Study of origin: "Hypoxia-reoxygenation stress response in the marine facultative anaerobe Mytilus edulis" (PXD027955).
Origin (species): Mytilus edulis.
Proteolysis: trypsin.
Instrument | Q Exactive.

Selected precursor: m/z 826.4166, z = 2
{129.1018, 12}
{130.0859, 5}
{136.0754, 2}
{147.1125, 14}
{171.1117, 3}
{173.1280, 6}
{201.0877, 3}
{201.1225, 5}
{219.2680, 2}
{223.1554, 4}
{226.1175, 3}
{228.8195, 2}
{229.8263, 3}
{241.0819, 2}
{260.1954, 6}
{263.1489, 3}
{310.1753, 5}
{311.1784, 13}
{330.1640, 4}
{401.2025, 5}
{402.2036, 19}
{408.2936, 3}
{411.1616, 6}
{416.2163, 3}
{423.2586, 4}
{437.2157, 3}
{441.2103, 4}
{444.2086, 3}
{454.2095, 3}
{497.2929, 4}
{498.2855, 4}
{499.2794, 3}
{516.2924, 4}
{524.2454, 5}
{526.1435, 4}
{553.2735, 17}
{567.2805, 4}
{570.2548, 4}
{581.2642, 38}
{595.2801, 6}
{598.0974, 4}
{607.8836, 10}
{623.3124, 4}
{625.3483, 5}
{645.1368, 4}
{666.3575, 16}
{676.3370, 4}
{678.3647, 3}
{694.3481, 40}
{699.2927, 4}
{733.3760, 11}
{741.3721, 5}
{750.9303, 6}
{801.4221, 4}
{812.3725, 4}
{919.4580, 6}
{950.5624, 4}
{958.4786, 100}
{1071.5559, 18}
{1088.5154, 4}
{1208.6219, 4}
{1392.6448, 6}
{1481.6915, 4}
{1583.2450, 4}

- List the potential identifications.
  VASGEHLPQSQEELK (0.99)

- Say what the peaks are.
  m/z 958.4786: y8
m/z 694.3481: b7
m/z 581.2642: b6
m/z 1071.5559: y9
m/z 553.2735: a6
m/z 666.3575: a7
m/z 147.1125: y1
m/z 129.1018: y1-H2O
m/z 733.3760: y6
m/z 411.1616: int SGEH
m/z 260.1954: y2
m/z 919.4580: b9
m/z 130.0859: y1-NH3
m/z 676.3370: b7-H2O
m/z 1208.6219: y10
m/z 699.2927: int PQSQEE
m/z 441.2103: int PQSQ
m/z 226.1175: int PQ
m/z 444.2086: b5
m/z 171.1117: b2